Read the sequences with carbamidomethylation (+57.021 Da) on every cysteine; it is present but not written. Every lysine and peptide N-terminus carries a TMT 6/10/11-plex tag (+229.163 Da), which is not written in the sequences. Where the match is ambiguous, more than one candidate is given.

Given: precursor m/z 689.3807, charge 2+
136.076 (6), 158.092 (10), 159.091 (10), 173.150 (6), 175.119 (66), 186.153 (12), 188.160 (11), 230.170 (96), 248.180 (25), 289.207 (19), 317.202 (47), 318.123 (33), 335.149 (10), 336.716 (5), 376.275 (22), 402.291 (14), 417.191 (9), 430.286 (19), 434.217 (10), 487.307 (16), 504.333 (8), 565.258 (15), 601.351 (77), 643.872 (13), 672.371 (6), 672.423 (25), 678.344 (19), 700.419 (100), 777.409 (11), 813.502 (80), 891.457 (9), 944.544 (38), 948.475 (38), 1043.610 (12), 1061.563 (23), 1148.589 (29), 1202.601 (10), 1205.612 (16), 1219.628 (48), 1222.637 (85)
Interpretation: SLGNVIMVCR (confidence 0.99)
Elemental formula: C55[13C]4H105N16[15N]O16S2
Precursor error: -0.2 ppm
Matched intensity: 72%
Backbone bonds with an ion: 9 of 9
Taxon: Homo sapiens
Precursor neutral mass: 1376.747 Da
Ion assignments:
136.076 6 ?
158.092 10 y1-NH3
159.091 10 ?
173.150 6 ?
175.119 66 y1
186.153 12 ?
188.160 11 ?
230.170 96 whole tag
248.180 25 ?
289.207 19 a1
317.202 47 b1
318.123 33 y2-NH3
335.149 10 y2
336.716 5 ?
376.275 22 ?
402.291 14 a2
417.191 9 y3-NH3
430.286 19 b2
434.217 10 y3
487.307 16 b3
504.333 8 ?
565.258 15 y4
601.351 77 b4
643.872 13 ?
672.371 6 ?
672.423 25 a5
678.344 19 y5
700.419 100 b5
777.409 11 y6
813.502 80 b6
891.457 9 y7
944.544 38 b7
948.475 38 y8
1043.610 12 b8
1061.563 23 y9
1148.589 29 ?
1202.601 10 ?
1205.612 16 ?
1219.628 48 ?
1222.637 85 ?

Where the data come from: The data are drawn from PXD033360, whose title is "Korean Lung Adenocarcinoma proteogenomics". The specimen is from Homo sapiens. Experimental condition: material: lung tissue; clinical group: never-smoker lung adenocarcinoma without EGFR or ALK alteration; extract: tryptic peptides, high-pH reversed-phase fraction, global proteome; fraction: 16. Peptides were generated by digestion with trypsin. The peptide ions were fragmented by HCD; the mass spectrometer was Q Exactive.